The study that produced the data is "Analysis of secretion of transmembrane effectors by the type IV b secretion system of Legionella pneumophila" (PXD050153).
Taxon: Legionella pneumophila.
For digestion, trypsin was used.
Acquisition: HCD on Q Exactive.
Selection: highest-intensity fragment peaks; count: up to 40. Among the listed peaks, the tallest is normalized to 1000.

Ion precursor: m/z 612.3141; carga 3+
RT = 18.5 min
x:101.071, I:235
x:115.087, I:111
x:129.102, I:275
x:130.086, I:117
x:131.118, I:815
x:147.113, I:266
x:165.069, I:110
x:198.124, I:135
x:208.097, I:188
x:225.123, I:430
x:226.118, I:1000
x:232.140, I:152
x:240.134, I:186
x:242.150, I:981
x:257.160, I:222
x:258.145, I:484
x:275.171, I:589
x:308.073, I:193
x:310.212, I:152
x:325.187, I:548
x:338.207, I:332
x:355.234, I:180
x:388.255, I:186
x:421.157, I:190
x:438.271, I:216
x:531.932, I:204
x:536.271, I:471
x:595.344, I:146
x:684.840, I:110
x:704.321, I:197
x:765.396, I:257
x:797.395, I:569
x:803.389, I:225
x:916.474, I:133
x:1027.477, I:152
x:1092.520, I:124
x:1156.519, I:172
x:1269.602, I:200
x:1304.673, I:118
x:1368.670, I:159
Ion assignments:
ion	m/z
y1	147.11
y4	536.27
y8	1027.48
y9	1156.52
y10	1269.60
y11	1368.67
y11^2+	684.84
y13^2+	797.40
y13^3+	531.93
b2	242.15
y1-H2O	129.10
y1-NH3	130.09
y2-H2O	258.15
y9-CH4SO	1092.52
y11-CH4SO	1304.67
y13-CH4SO^2+	765.40
b2-NH3	225.12
internal PQV	325.19
internal PQVI	438.27
immonium Q	101.07
Potential peptides: {"LQPQVIESM(+15.99)EKPYEK": "99%"}
Mods: oxidation on M9; Molecular formula: C81H131N19O27S; Error: +1.2 ppm; Explained intensity: 53%; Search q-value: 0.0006